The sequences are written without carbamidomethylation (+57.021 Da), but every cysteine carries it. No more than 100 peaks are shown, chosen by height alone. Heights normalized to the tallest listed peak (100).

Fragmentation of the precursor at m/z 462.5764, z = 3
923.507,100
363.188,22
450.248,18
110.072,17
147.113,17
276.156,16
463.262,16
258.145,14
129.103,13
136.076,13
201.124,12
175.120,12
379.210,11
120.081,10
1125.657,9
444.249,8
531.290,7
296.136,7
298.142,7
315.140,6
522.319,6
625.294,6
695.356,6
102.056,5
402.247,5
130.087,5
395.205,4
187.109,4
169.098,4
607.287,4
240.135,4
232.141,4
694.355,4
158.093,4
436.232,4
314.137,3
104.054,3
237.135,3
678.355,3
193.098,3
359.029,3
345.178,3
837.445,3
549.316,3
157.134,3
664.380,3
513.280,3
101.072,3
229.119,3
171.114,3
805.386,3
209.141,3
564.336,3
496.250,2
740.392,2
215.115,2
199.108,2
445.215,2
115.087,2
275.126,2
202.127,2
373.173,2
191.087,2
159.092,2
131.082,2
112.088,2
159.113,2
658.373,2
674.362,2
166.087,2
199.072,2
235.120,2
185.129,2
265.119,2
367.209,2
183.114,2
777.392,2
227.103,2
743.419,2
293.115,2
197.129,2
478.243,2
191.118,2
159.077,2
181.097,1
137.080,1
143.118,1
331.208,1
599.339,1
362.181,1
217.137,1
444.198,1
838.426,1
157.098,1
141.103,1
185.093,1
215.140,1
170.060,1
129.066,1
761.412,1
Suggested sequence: SAHVTEPTLAFGR, probability 99%
PTMs: none; Theoretical neutral mass: 1384.7099 Da; Share of listed intensity explained: 23%; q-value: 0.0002; Protein: PTS system fructose-specific EIIABC component (fruA, A0ABY3Z528); Protein's organism: Streptomyces rimosus; Order not fixed by the main ion series: S1-A2, T8-L9
Peak labels:
E immonium	102.06
H immonium	110.07
R-NH3 immonium	112.09
F immonium	120.08
a2	131.08
y1-NH3	158.09
b2	159.08
y1	175.12
y2-NH3	215.12
y2	232.14
b3	296.14
y3-NH3	362.18
a4	367.21
y3	379.21
b4	395.21
y4	450.25
b5-H2O	478.24
b5	496.25
b6-H2O	607.29
b6	625.29
y6	664.38
y7-H2O	743.42
b8-H2O	805.39

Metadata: The analysed material came from Streptomyces rimosus subsp. rimosus. Sample details: material: cells. The proteins were cleaved with trypsin. The instrument in this experiment was Q Exactive HF. Processing: isotope clusters collapsed and converted to charge 1; other peaks left as measured.